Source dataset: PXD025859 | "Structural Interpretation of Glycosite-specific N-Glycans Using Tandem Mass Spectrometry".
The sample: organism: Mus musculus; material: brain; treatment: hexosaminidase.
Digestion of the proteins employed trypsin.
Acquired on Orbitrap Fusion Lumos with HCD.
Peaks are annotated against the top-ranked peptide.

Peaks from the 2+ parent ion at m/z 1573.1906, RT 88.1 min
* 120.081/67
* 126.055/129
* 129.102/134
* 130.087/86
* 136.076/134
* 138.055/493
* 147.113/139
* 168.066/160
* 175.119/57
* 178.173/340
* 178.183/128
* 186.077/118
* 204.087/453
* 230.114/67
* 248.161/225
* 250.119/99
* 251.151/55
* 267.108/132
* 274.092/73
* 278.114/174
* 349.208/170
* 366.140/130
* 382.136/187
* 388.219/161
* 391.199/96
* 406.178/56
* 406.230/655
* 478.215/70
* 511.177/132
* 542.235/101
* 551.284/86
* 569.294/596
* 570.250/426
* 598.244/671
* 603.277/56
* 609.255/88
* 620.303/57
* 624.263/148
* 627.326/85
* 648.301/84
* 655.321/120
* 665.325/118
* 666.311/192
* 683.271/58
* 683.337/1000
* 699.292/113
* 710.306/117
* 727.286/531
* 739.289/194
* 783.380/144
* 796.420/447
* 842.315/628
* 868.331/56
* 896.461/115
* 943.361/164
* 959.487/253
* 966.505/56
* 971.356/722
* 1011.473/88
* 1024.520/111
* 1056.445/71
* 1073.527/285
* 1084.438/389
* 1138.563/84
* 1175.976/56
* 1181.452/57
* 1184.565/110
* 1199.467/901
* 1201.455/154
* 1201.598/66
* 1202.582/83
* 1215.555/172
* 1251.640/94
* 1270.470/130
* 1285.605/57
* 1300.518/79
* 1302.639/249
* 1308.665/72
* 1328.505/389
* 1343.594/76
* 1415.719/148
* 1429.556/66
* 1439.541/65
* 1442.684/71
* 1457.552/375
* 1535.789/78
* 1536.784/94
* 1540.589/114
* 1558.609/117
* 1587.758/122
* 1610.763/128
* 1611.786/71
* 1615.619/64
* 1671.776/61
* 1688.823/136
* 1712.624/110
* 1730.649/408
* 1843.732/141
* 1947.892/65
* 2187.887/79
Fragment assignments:
147.113,y1
248.161,y2
349.208,y3
406.230,y4
569.294,y5
683.337,y6
796.420,y7
959.487,y8
1073.527,y9
1302.639,y11
1415.719,y12
1587.758,y14
1688.823,y15
598.244,b5
727.286,b6
842.315,b7
971.356,b8
1084.438,b9
1199.467,b10
1328.505,b11
1457.552,b12
1558.609,b13
1615.619,b14
1730.649,b15
1843.732,b16
129.102,y1-H2O
130.087,y1-NH3
388.219,y4-H2O
551.284,y5-H2O
665.325,y6-H2O
666.311,y6-NH3
1184.565,y10-NH3
1285.605,y11-NH3
1671.776,y15-NH3
1181.452,b10-H2O
1439.541,b12-H2O
1540.589,b13-H2O
1712.624,b15-H2O
570.250,a5
699.292,a6
943.361,a8
1056.445,a9
1300.518,a11
1429.556,a12
230.114,int. TQ
250.119,int. NY-CO
251.151,int. IH
267.108,int. HE
278.114,int. NY
382.136,int. HED
391.199,int. NYI
511.177,int. HEDE
120.081,imm(F)
136.076,imm(Y)
Best match: C[Pyro-carbamidomethyl]GFIHEDELDEETGDITQNYINYGTTK [70%]